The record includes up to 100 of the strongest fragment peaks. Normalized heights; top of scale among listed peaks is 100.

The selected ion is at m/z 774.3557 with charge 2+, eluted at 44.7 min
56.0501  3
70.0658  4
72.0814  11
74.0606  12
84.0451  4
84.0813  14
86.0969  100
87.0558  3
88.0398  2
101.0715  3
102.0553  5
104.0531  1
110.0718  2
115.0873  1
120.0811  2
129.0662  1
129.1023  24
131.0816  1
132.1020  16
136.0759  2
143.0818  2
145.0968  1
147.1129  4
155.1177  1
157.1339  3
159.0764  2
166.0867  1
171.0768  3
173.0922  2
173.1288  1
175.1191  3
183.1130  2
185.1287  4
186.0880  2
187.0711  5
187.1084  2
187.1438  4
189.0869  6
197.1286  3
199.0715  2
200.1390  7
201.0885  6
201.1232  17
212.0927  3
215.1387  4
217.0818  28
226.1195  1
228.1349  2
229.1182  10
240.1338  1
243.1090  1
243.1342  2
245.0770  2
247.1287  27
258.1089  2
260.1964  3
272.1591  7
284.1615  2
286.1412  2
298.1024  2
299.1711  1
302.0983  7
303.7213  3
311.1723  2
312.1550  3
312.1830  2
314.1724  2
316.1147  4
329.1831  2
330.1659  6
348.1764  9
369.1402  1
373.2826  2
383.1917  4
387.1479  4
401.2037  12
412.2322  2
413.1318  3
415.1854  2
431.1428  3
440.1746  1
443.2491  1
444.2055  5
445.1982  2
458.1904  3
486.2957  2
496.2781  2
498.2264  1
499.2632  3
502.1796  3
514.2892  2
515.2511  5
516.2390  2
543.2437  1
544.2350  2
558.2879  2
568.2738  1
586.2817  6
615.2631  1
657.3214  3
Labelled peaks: 132.1020 is y1 +L, 247.1287 is y2 +D, 348.1764 is y3 +T, 200.1390 is b2 +AK, 329.1831 is b3 +E, 444.2055 is b4 +D, 515.2511 is b5 +A, 586.2817 is b6 +A, 657.3214 is b7 +A, 544.2350 is b11²⁺, 229.1182 is y2-H2O, 330.1659 is y3-H2O, 443.2491 is y4-H2O, 183.1130 is b2-NH3, 311.1723 is b3-H2O, 312.1550 is b3-NH3, 498.2264 is b5-NH3, 568.2738 is b6-H2O, 558.2879 is a6, 115.0873 is int. AA-CO, 143.0818 is int. AA, 159.0764 is int. DA-CO, 173.0922 is int. AE-CO, 187.0711 is int. DA, 187.1438 is int. LT-CO, 189.0869 is int. TD-CO, 197.1286 is int. LT-H2O, 199.0715 is int. TD-H2O, 201.0885 is int. AE, 215.1387 is int. LT, 217.0818 is int. TD, 245.0770 is int. ED, 258.1089 is int. DAA, 298.1024 is int. EDA-H2O, 302.0983 is int. DAD, 316.1147 is int. EDA, 387.1479 is int. EDAA, 401.2037 is int. ADLT, 415.1854 is int. DADL, 431.1428 is int. EDAD, 74.0606 is imm T, 84.0451 is imm E-H2O, 84.0813 is imm K-NH3, 86.0969 is imm L/I, 88.0398 is imm D, 102.0553 is imm E
Best hit: AKEDAAAEDADLTDL [0.99]
Mods: none
Elemental formula: C63H102N16O29
Theoretical neutral mass: 1546.6999 Da
Error: -1.9 ppm
Explained intensity: 67%
Species: Fructobacillus tropaeoli

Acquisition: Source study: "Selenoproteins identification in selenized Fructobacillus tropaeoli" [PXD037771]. Taxon: Fructobacillus tropaeoli. Sample details: strain: CRL 2034; material: cell-free extract; medium: MRSf; time: 24 h growth; extract: size-exclusion chromatography selenium peak fraction, trypsin digest. Proteins were subjected to digestion with trypsin. MS2 spectra: HCD, acquired on Q Exactive HF.